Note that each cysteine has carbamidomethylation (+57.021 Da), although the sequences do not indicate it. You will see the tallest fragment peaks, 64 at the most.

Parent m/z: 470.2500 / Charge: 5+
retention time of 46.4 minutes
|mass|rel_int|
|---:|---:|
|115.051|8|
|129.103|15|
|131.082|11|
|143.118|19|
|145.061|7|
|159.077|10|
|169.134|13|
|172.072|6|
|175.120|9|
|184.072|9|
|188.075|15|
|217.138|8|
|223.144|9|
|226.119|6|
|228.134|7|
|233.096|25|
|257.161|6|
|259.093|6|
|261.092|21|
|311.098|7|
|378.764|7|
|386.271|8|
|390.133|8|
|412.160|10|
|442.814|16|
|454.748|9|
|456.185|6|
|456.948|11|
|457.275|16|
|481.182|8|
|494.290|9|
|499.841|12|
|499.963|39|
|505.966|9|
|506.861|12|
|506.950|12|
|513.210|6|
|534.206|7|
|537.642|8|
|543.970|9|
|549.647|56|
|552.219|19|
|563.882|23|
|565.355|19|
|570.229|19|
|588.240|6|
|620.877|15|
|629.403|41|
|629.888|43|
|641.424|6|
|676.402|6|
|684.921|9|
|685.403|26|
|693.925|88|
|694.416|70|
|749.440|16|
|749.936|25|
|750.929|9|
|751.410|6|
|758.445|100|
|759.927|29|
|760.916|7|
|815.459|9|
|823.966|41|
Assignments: 115.051 = internal GG, 129.103 = y1-18, 131.082 = a2, 145.061 = internal SG, 159.077 = b2, 172.072 = internal GGG, 228.134 = internal GGL, 233.096 = internal ME-28, 259.093 = internal EE, 261.092 = internal ME, 386.271 = y6^2, 390.133 = internal MEE, 442.814 = y7^2, 456.185 = b7-18, 505.966 = y12^3, 506.861 = y8^2, 513.210 = b8-18, 549.647 = y13^3, 563.882 = y9^2, 570.229 = b9-18, 588.240 = b9, 629.403 = y10^2, 641.424 = y5-17, 684.921 = y11-18^2, 693.925 = y11^2, 749.440 = y12-18^2, 749.936 = y12-17^2, 758.445 = y12^2, 815.459 = y13-17^2, 823.966 = y13^2
Sequences that fit:
1) ASSGGGGGGLMEEMNKLLAKRRK | highly likely, 90%
Calculated mass: 2346.2260 Da
Share of listed intensity explained: 55%
Cleavages seen: 10 of 22
Protein match: Ena/VASP-like protein (EVL, Q9UI08)
Position in protein: 258-280
Organism: Homo sapiens
Residues whose order the peaks leave open: A1-S2, S3-G9, L18-K23

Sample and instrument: The sample material stems from Homo sapiens. Digestion of the proteins employed trypsin. Acquired with HCD fragmentation.